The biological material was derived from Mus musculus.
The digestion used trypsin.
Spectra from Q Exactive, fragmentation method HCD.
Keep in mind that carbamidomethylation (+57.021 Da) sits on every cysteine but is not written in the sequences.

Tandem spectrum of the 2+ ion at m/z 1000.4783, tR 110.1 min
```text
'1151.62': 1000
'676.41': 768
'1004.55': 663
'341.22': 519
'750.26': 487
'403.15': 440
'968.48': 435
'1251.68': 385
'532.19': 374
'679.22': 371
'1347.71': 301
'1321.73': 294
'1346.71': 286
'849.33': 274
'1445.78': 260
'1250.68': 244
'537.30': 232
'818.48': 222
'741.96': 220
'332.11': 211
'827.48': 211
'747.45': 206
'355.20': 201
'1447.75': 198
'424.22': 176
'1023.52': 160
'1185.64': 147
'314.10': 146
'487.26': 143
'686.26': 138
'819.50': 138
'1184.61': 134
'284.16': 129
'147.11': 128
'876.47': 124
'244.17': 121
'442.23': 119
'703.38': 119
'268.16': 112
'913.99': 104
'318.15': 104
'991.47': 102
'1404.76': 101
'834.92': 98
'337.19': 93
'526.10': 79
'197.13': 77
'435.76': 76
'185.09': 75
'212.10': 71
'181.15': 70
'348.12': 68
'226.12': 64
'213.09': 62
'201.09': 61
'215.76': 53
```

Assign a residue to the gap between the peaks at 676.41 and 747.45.
The spacing of 71.04 matches alanine (A), whose residue mass is 71.04.

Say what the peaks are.
- 1151.62: y10
- 676.41: y5
- 1004.55: y9
- 750.26: b7
- 403.15: b4
- 532.19: b5
- 679.22: b6
- 1321.73: y12
- 849.33: b8
- 1250.68: y11
- 818.48: y7
- 332.11: b3
- 747.45: y6
- 314.10: b3-H2O
- 686.26: b7-CH4SO
- 147.11: y1
- 318.15: int(M[Oxidation]AV)
- 991.47: precursor-H2O++
- 1404.76: y13-CH4SO
- 834.92: y15++
- 348.12: int(AEM[Oxidation])
- 201.09: int(AE)

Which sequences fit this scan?
[Acetyl]-SSDAEM[Oxidation]AVFGEAAPYLRK, very high, 99%

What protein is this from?
Myosin-2 (Myh2, G3UW82), residues 2 to 19 (shared; other genes: 2).